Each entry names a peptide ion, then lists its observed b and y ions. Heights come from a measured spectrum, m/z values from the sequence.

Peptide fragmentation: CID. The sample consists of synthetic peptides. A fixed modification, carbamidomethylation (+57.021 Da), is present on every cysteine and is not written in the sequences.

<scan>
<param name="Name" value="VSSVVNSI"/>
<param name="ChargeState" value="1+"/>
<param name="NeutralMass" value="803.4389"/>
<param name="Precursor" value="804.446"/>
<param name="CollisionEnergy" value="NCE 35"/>
<mz>274.140 333.177 373.208 432.245 472.277 531.314 586.320 618.346 673.352 705.378</mz>
<intensity>80 80 549 380 819 170 749 280 999 80</intensity>
<annotation>"b3" "y3" "b4" "y4" "b5" "y5" "b6" "y6" "b7" "y7"</annotation>
</scan>

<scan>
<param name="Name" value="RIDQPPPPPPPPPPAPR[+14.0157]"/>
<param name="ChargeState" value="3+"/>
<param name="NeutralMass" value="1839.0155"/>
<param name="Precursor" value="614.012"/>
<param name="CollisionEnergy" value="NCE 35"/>
<mz>189.135 227.642 270.192 276.169 286.187 305.669 324.695 354.195 357.224 373.221 385.219 402.722 421.748 451.248 454.277 470.274 499.775 513.278 518.801 548.301 551.330 567.327 596.827 645.354 648.383 664.380 693.880 707.383 728.409 742.406 745.436 777.925 785.922 804.436 826.451 842.488 901.489 939.541 998.542 1036.594 1095.595</mz>
<intensity>30 20 40 30 40 80 70 190 40 180 70 450 320 649 30 559 999 370 669 549 370 280 210 40 210 470 20 100 50 20 500 40 50 260 50 559 240 300 130 60 40</intensity>
<annotation>"y1" "y4^2" "b2" "y5^2" "y2" "b5^2" "y6^2" "b6^2" "y3" "y7^2" "b3" "b7^2" "y8^2" "b8^2" "y4" "y9^2" "b9^2" "b4" "y10^2" "b10^2" "y5" "y11^2" "b11^2" "b12^2" "y6" "y13^2" "b13^2" "b6" "y14^2" "b14^2" "y7" "b15^2" "y15^2" "b7" "b16^2" "y8" "b8" "y9" "b9" "y10" "b10"</annotation>
</scan>

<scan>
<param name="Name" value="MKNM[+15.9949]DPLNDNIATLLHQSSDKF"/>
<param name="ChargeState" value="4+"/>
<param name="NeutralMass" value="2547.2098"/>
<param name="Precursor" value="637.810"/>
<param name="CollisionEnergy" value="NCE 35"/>
<mz>248.624 260.143 261.114 294.181 318.628 356.169 358.857 367.154 374.186 392.540 409.208 416.219 423.696 424.698 453.914 480.717 481.241 491.928 496.240 521.221 530.270 537.783 538.231 568.285 583.272 588.306 595.252 605.979 613.303 623.825 651.794 655.989 676.673 680.367 685.000 687.313 711.331 714.010 725.684 733.301 737.837 752.353 763.699 794.379 794.902 806.397 846.385 848.390 850.921 851.923 908.465 919.450 956.992 960.428 961.474 1026.996 1074.558 1075.455 1175.605 1189.498</mz>
<intensity>20 20 10 30 40 30 10 60 10 20 100 10 180 80 30 100 110 10 40 30 40 80 190 140 250 310 150 160 160 859 260 30 90 240 80 70 50 30 60 90 260 30 140 260 589 220 80 80 90 999 50 30 90 40 40 10 20 30 20 20</intensity>
<annotation>"y4^2" "b2" "b4^2" "y2" "b5^2" "y6^2" "y9^3" "b6^2" "b3" "y10^3" "y3" "y11^3" "b7^2" "y7^2" "y12^3" "b8^2" "y8^2" "y13^3" "y4" "b4" "y14^3" "y9^2" "b9^2" "y15^3" "y5" "y10^2" "b10^2" "y16^3" "b16^3" "y11^2" "b11^2" "b17^3" "y18^3" "y12^2" "b18^3" "b12^2" "y6" "b19^3" "y19^3" "b6" "b13^2" "b20^3" "y20^3" "b14^2" "y14^2" "y21^3" "b7" "y7" "b15^2" "y15^2" "y16^2" "b16^2" "y17^2" "b8" "y8" "b18^2" "y9" "b9" "y10" "b10"</annotation>
</scan>

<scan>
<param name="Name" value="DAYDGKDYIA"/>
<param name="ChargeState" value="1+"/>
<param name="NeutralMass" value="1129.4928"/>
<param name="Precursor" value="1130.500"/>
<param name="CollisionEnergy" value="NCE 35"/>
<mz>465.162 522.183 609.324 650.278 666.346 765.305 781.373 928.368 944.436 1015.473 1041.452</mz>
<intensity>30 30 10 130 100 200 50 440 70 190 999</intensity>
<annotation>"b4" "b5" "y5" "b6" "y6" "b7" "y7" "b8" "y8" "y9" "b9"</annotation>
</scan>

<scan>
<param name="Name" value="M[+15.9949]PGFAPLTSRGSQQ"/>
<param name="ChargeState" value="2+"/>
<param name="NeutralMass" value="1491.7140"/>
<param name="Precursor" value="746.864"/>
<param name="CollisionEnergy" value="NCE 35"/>
<mz>245.095 302.117 449.185 487.257 520.222 522.775 566.284 575.290 609.800 617.275 624.820 662.322 673.830 730.359 763.369 831.407 876.453 973.506 1044.543 1074.540 1131.562 1191.612 1218.594 1248.633 1345.686 1346.652</mz>
<intensity>30 40 90 120 300 30 30 20 10 20 100 70 280 50 90 30 20 999 310 20 10 70 30 70 20 40</intensity>
<annotation>"b2" "b3" "b4" "y9^2" "b5" "y10^2" "b11^2" "y5" "b12^2" "b6" "y12^2" "y6" "b13^2" "b7" "y7" "b8" "y8" "y9" "y10" "b10" "b11" "y11" "b12" "y12" "y13" "b13"</annotation>
</scan>

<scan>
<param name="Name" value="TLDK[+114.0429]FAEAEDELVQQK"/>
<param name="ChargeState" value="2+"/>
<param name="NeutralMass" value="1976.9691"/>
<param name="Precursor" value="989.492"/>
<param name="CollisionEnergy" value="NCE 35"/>
<mz>330.166 403.230 502.298 572.304 615.382 617.783 719.372 738.846 744.425 788.380 790.409 824.912 852.410 859.452 882.426 916.439 919.452 938.968 990.489 1059.532 1119.532 1188.574 1234.559 1259.611 1363.601 1406.680 1476.685 1575.754 1648.818 1703.812 1763.845 1831.871</mz>
<intensity>20 230 280 170 240 20 370 10 380 20 390 200 10 460 160 50 450 40 10 999 210 709 180 929 130 559 190 450 20 130 10 30</intensity>
<annotation>"b3" "y3" "y4" "b4" "y5" "b10^2" "b5" "b12^2" "y6" "b13^2" "b6" "y13^2" "b14^2" "y7" "y14^2" "b15^2" "b7" "y15^2" "b8" "y9" "b9" "y10" "b10" "y11" "b11" "y12" "b12" "b13" "y13" "b14" "y14" "b15"</annotation>
</scan>